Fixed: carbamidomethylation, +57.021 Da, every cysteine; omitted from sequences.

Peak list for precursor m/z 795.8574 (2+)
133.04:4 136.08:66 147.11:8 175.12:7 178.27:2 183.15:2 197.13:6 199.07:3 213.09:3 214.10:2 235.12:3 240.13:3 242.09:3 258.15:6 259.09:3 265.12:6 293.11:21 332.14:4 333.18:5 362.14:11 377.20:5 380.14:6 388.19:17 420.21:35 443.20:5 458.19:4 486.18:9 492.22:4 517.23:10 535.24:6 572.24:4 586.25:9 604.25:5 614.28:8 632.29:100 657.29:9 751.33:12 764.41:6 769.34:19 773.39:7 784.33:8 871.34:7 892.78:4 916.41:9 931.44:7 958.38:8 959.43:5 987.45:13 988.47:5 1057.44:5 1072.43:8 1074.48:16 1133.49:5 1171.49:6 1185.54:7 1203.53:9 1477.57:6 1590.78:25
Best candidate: (-17.03)-QIYESAFHPDSGEK, probability 0.99
Elemental formula: C71H99N17O25
Calculated monoisotopic mass: 1589.6998 Da
Mass error: +0.3 ppm
Cleavages seen: 10 of 13
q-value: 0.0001
Protein match: Sidoreflexin (g.35919, A0A1B6GBQ1)
Position in protein: 42-55
Order not shown by the fragments: Q1-Y3, G12-E13
Fragment matches: y1+ = 147.11, y3+ = 333.18, y4+ = 420.21, y5+ = 535.24, y6+ = 632.29, y7+ = 769.34, y8+ = 916.41, y9+ = 987.45, y10+ = 1074.48, y11+ = 1203.53, b3+ = 388.19, b4+ = 517.23, b5+ = 604.25, b8+ = 959.43, b10+ = 1171.49, b10++ = 586.25, y2-H2O+ = 258.15, y6-H2O+ = 614.28, y7-H2O+ = 751.33, y10-NH3+ = 1057.44, b6-H2O+ = 657.29, a2+ = 197.13, PD internal = 213.09, HP internal = 235.12, YE-CO internal = 265.12, YE internal = 293.11, YES-H2O internal = 362.14, YES internal = 380.14, SAFH internal = 443.20, PDSGE internal = 486.18, Y immonium = 136.08

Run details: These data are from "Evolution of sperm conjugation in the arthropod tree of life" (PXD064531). Experimental condition: organism: Cuerna striata; material: spermatostyles (pooled from several males); extract: SDS-PAGE gel slice, in-gel tryptic digest; fraction: gel slice 3. Protease for the digest: trypsin. The instrument used was Orbitrap Fusion Lumos.